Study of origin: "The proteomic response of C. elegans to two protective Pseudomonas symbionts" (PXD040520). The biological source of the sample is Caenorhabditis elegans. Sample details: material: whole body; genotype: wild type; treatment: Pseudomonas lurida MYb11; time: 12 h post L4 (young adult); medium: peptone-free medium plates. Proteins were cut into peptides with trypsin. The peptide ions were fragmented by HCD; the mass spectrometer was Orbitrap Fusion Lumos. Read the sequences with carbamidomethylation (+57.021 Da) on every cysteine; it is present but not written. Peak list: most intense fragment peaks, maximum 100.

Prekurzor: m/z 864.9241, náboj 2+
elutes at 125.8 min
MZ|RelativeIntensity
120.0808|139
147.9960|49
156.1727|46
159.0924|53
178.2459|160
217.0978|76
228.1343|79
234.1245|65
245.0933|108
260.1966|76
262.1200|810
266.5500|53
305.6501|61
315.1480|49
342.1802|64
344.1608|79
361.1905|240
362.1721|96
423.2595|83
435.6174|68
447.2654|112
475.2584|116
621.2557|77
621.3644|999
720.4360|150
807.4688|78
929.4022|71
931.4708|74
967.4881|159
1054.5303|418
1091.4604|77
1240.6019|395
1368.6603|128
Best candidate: FNVQWSCSVPTYIK
Est. probability: 0.99
Modified residues: only the fixed ones | Calculated mass: 1727.8341 Da | Mass error: -0.3 ppm | Share of listed intensity explained: 84% | Bonds covered: 10 of 13 | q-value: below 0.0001 | Taxon: Caenorhabditis elegans | Observed mass: 1727.834 Da | Order not fixed by the main ion series: F1-N2, P10-T11, I13-K14
Labelled peaks:
- 260.1966: y2
- 423.2595: y3
- 621.3644: y5
- 720.4360: y6
- 807.4688: y7
- 967.4881: y8
- 1054.5303: y9
- 1240.6019: y10
- 1368.6603: y11
- 262.1200: b2
- 361.1905: b3
- 245.0933: b2-NH3
- 344.1608: b3-NH3
- 1091.4604: b9-NH3
- 234.1245: a2
- 228.1343: internal VQ
- 315.1480: internal QW
- 342.1802: internal NVQ
- 362.1721: internal PTY
- 475.2584: internal PTYI
- 120.0808: Imm-F
- 159.0924: Imm-W